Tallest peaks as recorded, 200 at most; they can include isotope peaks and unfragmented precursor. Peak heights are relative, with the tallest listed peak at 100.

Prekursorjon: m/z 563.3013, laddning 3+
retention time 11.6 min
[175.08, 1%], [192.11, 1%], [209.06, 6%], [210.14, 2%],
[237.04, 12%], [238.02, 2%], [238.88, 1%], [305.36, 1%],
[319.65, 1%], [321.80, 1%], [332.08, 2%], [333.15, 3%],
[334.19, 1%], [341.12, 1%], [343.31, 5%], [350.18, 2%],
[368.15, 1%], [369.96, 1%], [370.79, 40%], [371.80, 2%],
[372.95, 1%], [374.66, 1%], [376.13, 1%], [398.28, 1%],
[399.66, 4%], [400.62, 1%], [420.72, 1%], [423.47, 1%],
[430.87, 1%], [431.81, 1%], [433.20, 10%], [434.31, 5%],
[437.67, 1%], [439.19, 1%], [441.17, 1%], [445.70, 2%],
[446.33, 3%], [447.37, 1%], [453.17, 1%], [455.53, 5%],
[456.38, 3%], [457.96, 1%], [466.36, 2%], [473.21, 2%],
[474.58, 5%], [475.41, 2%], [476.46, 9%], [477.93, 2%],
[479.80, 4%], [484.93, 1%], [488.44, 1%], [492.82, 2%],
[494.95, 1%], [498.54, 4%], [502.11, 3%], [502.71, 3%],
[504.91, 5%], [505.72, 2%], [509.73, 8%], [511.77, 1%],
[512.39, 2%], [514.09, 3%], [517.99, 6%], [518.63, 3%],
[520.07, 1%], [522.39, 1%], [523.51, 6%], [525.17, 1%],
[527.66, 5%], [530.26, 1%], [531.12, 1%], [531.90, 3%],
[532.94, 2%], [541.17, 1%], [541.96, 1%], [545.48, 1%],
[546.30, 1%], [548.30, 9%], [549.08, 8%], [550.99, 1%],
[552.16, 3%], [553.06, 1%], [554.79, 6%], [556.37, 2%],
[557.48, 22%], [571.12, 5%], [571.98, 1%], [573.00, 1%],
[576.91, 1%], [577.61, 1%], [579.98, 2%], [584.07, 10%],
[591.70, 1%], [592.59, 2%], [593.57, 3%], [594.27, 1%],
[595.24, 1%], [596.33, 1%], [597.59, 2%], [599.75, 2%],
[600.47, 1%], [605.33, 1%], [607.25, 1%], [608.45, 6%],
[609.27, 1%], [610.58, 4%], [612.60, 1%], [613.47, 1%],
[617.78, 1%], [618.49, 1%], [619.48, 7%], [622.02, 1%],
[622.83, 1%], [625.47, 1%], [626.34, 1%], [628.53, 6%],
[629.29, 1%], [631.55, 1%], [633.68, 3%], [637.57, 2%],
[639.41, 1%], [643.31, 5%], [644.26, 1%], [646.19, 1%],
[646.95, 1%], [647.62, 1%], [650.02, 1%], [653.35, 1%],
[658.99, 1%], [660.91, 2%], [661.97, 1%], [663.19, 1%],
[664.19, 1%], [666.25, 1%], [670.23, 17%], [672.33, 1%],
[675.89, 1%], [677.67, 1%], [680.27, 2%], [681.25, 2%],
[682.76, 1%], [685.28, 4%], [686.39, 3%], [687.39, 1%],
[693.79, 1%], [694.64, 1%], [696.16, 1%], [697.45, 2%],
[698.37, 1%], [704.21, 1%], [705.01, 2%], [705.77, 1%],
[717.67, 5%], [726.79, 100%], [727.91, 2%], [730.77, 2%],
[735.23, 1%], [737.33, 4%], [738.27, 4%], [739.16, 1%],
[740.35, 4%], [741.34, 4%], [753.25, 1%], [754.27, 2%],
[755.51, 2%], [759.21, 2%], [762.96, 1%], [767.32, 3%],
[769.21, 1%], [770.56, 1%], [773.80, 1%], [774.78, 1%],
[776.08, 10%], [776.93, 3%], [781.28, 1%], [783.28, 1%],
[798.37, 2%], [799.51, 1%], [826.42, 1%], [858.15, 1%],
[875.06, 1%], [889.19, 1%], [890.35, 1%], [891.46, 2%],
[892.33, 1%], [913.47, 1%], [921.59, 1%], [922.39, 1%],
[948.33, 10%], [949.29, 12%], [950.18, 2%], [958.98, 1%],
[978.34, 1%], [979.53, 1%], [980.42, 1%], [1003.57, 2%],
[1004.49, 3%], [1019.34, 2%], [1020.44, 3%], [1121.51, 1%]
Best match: HVLTAAHC[Carbamidomethyl]IHDGK[TMT6plex]
ID confidence: 0.99
Chemical formula: C70[13C]4H119N22[15N]O20S; Calculated monoisotopic mass: 1686.8827 Da; Mass error: -0.4 ppm; Backbone bonds with an ion: 9 of 12; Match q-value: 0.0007; Organism: Homo sapiens; Neutral mass: 1686.882 Da
Identified fragments: 209.06: a2, 237.04: b2, 350.18: b3, 433.20: y2, 479.80: y6(2+), 548.30: y3, 557.48: p-H2O(3+), 584.07: y8(2+), 670.23: y10(2+), 685.28: y4, 686.39: y4 isotope, 726.79: y11(2+), 776.08: y12(2+), 798.37: y5, 799.51: y5 isotope

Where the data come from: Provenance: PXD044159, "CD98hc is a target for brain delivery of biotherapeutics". The specimen is from Homo sapiens. Enzyme used for proteolysis: trypsin. Acquired on Orbitrap Fusion with CID. Fragment m/z values are accurate only to about 0.5.